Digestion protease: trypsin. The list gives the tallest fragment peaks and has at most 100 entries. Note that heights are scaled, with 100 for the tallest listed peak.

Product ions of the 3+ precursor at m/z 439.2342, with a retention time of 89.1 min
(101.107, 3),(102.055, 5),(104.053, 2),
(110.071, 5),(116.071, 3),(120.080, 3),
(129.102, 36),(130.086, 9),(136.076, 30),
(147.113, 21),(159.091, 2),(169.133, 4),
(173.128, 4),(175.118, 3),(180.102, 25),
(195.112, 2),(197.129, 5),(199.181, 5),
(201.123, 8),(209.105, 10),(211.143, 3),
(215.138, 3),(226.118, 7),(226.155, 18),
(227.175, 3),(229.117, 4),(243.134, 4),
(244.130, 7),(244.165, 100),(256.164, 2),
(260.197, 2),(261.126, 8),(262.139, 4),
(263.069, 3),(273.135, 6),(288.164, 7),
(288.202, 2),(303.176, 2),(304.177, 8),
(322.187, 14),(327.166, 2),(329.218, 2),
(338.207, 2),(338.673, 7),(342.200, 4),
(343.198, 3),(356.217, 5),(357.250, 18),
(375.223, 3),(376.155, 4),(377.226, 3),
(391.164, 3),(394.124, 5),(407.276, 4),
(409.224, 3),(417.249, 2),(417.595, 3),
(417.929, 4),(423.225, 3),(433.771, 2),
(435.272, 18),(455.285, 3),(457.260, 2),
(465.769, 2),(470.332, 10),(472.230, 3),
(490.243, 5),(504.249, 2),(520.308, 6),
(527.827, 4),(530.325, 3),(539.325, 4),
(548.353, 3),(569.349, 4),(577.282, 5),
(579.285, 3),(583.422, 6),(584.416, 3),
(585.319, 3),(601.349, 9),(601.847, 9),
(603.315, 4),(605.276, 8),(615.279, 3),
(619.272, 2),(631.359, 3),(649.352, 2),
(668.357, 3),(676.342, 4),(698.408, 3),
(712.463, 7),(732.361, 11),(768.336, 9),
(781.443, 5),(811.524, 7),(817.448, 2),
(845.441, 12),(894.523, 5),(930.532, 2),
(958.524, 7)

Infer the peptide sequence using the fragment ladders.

The neutral mass is 1314.681 Da for the 3+ precursor at m/z 439.2342.

y-ion ladder, read starting at the C-terminus, from H2O plus a proton (19.018):
y1 147.113: +128.095 = K
y2 262.139: +115.026 = maybe D
y3 375.223: +113.084 = L/I
y4 490.243: +115.020 = D
y5 605.276: +115.033 = D
y6 768.336: +163.060 = Y
From: last y ion; to: whole peptide (MH+); difference: 547.35 = a stretch that the mass alone does not identify

The b ions, taken from the N-terminus, build up from a proton (1.007):
b2 209.105: +208.098 = possibly A + H
b3 322.187: +113.082 = L/I
b4 435.272: +113.085 = L/I
b5 548.353: +113.081 = L/I

The steps fix (208.098 Da)LLLYDDL(115.026 Da)K, where a mass stands for residues that they leave open. Each L may be isoleucine.

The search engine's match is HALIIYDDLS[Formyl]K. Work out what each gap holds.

HA accounts for the 208.098 gap (calc. 208.096).
S[Formyl] accounts for the 115.026 gap (calc. 115.027).
The peptide's calculated mass is 1314.682 Da.

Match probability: 0.90
Ions assigned:
m/z 101.107: imm(K)
m/z 110.071: imm(H)
m/z 129.102: y1-H2O+
m/z 130.086: y1-NH3+
m/z 136.076: imm(Y)
m/z 147.113: y1+
m/z 209.105: b2+
m/z 244.130: y2-H2O+
m/z 262.139: y2+
m/z 304.177: b3-H2O+
m/z 322.187: b3+
m/z 356.217: b6++
m/z 375.223: y3+
m/z 376.155: y6-NH3++
m/z 394.124: int(YDD)
m/z 407.276: a4+
m/z 435.272: b4+
m/z 490.243: y4+
m/z 548.353: b5+
m/z 605.276: y5+
m/z 768.336: y6+